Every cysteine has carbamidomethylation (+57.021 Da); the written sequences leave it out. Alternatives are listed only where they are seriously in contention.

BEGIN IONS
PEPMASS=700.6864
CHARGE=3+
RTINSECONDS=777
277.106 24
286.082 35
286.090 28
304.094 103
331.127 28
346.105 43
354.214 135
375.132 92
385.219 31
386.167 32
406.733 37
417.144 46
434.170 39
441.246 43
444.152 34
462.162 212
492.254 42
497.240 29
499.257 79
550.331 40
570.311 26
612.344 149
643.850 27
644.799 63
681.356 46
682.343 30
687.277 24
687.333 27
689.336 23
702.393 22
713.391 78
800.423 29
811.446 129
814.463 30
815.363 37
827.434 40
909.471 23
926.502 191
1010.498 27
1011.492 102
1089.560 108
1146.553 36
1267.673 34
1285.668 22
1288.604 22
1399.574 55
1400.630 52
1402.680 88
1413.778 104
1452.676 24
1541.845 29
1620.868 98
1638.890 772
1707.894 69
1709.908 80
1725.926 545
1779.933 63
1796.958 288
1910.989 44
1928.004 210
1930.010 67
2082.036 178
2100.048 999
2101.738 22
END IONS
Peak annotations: b3-H2O 286.082, b3 304.094, internal PQK 354.214, b4 375.132, y3 385.219, y7(2+) 406.733, a5 434.170, internal SPQK 441.246, b5-H2O 444.152, b5 462.162, b10-H2O(2+) 497.240, y4 499.257, internal PQKPV 550.331, y5 612.344, b12(2+) 644.799, y6-H2O 681.356, y6-NH3 682.343, b7 687.277, internal PQKPVY 713.391, y14-NH3(2+) 811.446, b8 815.363, y8-NH3 909.471, y8 926.502, b10 1011.492, y9 1089.560, y11-H2O 1267.673, y11 1285.668, b12 1288.604, y12 1413.778, y13 1541.845, y14-H2O 1620.868, y14 1638.890, y15-H2O 1707.894, y15 1725.926, y16-NH3 1779.933, y16 1796.958, y17-NH3 1910.989, y17 1928.004, prec 2100.048
Ranked matches:
- GDMASPQKPVYNISLNHTK: 0.60
- GDMASPQKPVYNLSLNHTK: 0.35
Neutral mass: 2099.037 Da

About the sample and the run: The biological source of the sample is Akkermansia muciniphila ATCC BAA-835. For digestion, trypsin was used. The mass spectrometer was timsTOF Pro.